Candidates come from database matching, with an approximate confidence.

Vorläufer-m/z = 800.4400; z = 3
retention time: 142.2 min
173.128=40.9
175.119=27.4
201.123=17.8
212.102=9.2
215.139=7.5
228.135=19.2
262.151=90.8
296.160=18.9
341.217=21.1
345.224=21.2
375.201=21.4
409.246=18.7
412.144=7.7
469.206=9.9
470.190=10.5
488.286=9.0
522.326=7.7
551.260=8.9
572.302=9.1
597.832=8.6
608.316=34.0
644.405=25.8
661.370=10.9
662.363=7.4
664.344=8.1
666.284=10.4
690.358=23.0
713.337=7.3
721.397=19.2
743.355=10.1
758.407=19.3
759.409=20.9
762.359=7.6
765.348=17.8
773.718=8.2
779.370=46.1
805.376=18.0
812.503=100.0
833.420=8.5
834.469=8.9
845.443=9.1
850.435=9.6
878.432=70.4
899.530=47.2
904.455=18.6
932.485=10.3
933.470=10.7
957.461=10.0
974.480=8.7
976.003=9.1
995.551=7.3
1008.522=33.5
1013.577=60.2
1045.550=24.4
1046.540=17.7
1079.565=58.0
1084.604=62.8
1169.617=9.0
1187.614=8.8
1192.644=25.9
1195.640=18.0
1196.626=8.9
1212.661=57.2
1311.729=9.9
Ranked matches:
1) SIDNGIFVQLVQANSPASLVGLR via the M+1 peak (0.65)
2) SIDN[+0.9840]GIFVQLVQANSPASLVGLR (0.15)
3) SIDNGIFVQ[+0.9840]LVQANSPASLVGLR (0.10)
Observed mass: 2398.298 Da (M+1 peak)
Annotation (best match):
173.128=40.9 "a2"
175.119=27.4 "y1"
201.123=17.8 "b2"
212.102=9.2 "?"
215.139=7.5 "?"
228.135=19.2 "?"
262.151=90.8 "?"
296.160=18.9 "?"
341.217=21.1 "int(VQL)"
345.224=21.2 "y3"
375.201=21.4 "int(FVQ)"
409.246=18.7 "?"
412.144=7.7 "?"
469.206=9.9 "b5-H2O"
470.190=10.5 "b5-NH3"
488.286=9.0 "int(IFVQ)"
522.326=7.7 "?"
551.260=8.9 "?"
572.302=9.1 "?"
597.832=8.6 "y12-H2O++"
608.316=34.0 "?"
644.405=25.8 "y6"
661.370=10.9 "?"
662.363=7.4 "?"
664.344=8.1 "?"
666.284=10.4 "?"
690.358=23.0 "?"
713.337=7.3 "?"
721.397=19.2 "?"
743.355=10.1 "?"
758.407=19.3 "?"
759.409=20.9 "?"
762.359=7.6 "?"
765.348=17.8 "?"
773.718=8.2 "?"
779.370=46.1 "?"
805.376=18.0 "?"
812.503=100.0 "y8"
833.420=8.5 "?"
834.469=8.9 "?"
845.443=9.1 "?"
850.435=9.6 "?"
878.432=70.4 "?"
899.530=47.2 "y9"
904.455=18.6 "?"
932.485=10.3 "?"
933.470=10.7 "?"
957.461=10.0 "b9-NH3"
974.480=8.7 "b9"
976.003=9.1 "?"
995.551=7.3 "y10-H2O"
1008.522=33.5 "?"
1013.577=60.2 "y10"
1045.550=24.4 "?"
1046.540=17.7 "?"
1079.565=58.0 "?"
1084.604=62.8 "y11"
1169.617=9.0 "b11-NH3"
1187.614=8.8 "?"
1192.644=25.9 "?"
1195.640=18.0 "y12-NH3"
1196.626=8.9 "?"
1212.661=57.2 "y12"
1311.729=9.9 "y13"

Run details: The analysed material came from Homo sapiens. Recorded for this sample: material: monocyte culture supernatant (secretome); method: SDS-PAGE in-gel digest, nanoLC-MS/MS Q Exactive HCD, label-free. Proteins were digested with trypsin. Fragmentation: HCD.